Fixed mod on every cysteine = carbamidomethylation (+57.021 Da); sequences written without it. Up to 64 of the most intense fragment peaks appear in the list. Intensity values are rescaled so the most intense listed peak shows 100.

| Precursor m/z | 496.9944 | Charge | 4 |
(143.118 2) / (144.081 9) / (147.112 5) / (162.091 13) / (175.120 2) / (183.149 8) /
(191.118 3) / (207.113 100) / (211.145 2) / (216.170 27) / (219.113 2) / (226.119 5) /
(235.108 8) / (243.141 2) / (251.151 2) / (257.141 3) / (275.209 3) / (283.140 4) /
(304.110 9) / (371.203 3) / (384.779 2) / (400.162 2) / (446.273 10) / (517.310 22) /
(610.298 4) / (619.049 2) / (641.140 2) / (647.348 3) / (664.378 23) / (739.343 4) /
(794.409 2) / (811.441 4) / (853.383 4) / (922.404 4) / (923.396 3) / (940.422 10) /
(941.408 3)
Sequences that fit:
* SFPLHFDENSFFAGNKK, 90%
Calculated monoisotopic mass: 1983.9479 Da
Mass error: +0.3 ppm
Intensity explained: 67%
Bond coverage: 7 of 16
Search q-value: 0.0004
Protein match: ERO1-like protein alpha (ERO1A, A5PJN2)
Protein positions: 353-369
Taxon: Bos taurus
Fragment annotation: [(147.112, "y1"), (183.149, "internal PL-CO"), (191.118, "internal FA-CO"), (207.113, "a2"), (211.145, "internal PL"), (219.113, "internal FA"), (235.108, "b2"), (251.151, "internal LH"), (275.209, "y2"), (371.203, "internal AGNK"), (400.162, "internal HFD"), (446.273, "y4"), (517.310, "y5"), (610.298, "internal PLHFD"), (647.348, "y6-NH3"), (664.378, "y6"), (739.343, "internal PLHFDE"), (794.409, "y7-NH3"), (811.441, "y7")]

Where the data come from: The biological source of the sample is Bos taurus. Conditions of this sample: material: anterior pituitary; treatment: high plane of nutrition; time: 21 weeks of age. The digesting enzyme was trypsin. Spectra from Q Exactive HF, fragmentation method HCD.